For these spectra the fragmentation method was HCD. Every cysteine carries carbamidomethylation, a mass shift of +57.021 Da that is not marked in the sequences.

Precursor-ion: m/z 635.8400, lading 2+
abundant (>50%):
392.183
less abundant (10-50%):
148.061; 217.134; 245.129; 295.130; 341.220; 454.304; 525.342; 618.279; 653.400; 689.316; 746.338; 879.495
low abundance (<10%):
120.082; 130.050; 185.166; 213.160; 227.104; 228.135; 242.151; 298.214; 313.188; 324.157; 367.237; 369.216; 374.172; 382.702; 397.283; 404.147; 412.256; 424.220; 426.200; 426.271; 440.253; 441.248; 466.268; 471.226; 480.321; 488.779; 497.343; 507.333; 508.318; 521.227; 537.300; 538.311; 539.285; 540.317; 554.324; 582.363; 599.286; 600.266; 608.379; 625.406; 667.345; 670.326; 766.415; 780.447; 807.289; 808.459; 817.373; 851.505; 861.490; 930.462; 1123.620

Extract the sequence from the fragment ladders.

The neutral mass calculated from the precursor m/z 635.8400 and charge 2+ is 1269.665 Da.

y ladder as read from the C-terminus, with water plus a proton (19.018) as the base:
y1 148.061: +129.043 = E
y2 295.130: +147.069 = F
y3 392.183: +97.053 = P
y4 521.227: +129.044 = E
y5 618.279: +97.052 = P
y6 689.316: +71.037 = A
y7 746.338: +57.022 = G
y8 817.373: +71.035 = A
y9 930.462: +113.089 = L/I
MH+ exceeds the last y ion by 340.21, corresponding to an unresolved gap

b series | from N-terminus | start H+ (1.007):
b2 213.160: +212.153 = possibly L/I + V
b3 341.220: +128.060 = Q
b4 454.304: +113.084 = L/I
b5 525.342: +71.038 = A
b6 582.363: +57.021 = G
b7 653.400: +71.037 = A
b9 879.495: +226.095 = possibly E + P
b11 1123.620: +244.125 = possibly F + P, or L/I + M
Interval from the last b ion to the full peptide (MH+ less H2O): 129.04 = E

Reading, N- to C-terminus: [212.153 Da]QLAGAPEPFE (unresolved stretches are given as masses). L stands for leucine or isoleucine, which have the same mass.

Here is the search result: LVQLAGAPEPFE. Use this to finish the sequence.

The gap of 212.153 is LV, calculated 212.152.
Peptide mass: 1269.661 Da (calculated).

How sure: very strong, 99%
Ions assigned:
imm(F)	120.082
y1-H2O	130.050
y1	148.061
a2	185.166
b2	213.160
internal PF-CO	217.134
internal PE	227.104
internal VQ	228.135
internal QL	242.151
internal PF	245.129
y2	295.130
internal QLA	313.188
internal PEP	324.157
b3	341.220
y3-H2O	374.172
y3	392.183
internal VQLA	412.256
b4	454.304
internal PEPF	471.226
a5	497.343
b5-H2O	507.333
b5-NH3	508.318
y4	521.227
b5	525.342
b6	582.363
y5-H2O	600.266
y5	618.279
a7	625.406
b7	653.400
y6	689.316
y7	746.338
y8	817.373
a9	851.505
b9-H2O	861.490
b9	879.495
y9	930.462
b11	1123.620